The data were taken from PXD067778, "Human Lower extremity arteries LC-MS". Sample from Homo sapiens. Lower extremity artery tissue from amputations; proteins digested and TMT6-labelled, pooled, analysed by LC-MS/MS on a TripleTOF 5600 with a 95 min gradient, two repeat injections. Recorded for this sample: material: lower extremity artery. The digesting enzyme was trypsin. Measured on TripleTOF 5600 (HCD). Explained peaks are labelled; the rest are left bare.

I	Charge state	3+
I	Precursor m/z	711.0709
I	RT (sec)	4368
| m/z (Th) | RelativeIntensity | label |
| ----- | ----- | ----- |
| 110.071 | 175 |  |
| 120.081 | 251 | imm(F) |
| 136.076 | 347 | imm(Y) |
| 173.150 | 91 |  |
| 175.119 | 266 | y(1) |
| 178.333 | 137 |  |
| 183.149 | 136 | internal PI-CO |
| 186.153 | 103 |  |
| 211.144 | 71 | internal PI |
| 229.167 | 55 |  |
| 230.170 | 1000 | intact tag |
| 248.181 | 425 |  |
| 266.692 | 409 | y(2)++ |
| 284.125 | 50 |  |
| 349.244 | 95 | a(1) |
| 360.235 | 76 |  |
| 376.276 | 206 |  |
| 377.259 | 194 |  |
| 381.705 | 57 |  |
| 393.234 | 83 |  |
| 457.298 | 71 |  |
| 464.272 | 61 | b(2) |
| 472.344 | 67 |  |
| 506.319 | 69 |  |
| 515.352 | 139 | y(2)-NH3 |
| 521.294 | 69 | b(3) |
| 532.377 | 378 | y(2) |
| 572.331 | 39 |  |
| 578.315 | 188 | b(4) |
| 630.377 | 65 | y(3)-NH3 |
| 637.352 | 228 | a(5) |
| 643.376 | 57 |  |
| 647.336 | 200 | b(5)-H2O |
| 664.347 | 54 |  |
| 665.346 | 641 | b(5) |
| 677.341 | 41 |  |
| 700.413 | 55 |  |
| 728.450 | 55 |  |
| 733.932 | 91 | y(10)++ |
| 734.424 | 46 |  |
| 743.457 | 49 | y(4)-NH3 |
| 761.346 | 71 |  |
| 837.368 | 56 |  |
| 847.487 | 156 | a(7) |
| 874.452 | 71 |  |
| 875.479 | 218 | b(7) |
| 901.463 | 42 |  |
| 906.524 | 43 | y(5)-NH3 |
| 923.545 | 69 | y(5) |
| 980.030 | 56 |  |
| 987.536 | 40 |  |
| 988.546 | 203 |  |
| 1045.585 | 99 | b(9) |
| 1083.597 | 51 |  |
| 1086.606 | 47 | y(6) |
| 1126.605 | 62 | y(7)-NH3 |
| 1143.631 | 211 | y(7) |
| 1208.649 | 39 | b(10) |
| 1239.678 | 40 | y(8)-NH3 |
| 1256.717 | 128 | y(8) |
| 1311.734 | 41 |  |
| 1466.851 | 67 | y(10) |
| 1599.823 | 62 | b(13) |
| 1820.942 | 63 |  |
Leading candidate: (tmt)-FSGGSPILGYYLDK(tmt)R (prob. 0.99)
PTMs: a TMT 6/10/11-plex tag on the N-terminus and a TMT 6/10/11-plex tag on K14 | Theoretical neutral mass: 2130.1879 Da | Error: +1.4 ppm | Source protein: Myomesin-2 (MYOM2, P54296) | Position in protein: 736-750 | Protein's organism: Homo sapiens | Order taken from the database: F1-S2, P6-I7, Y11-D13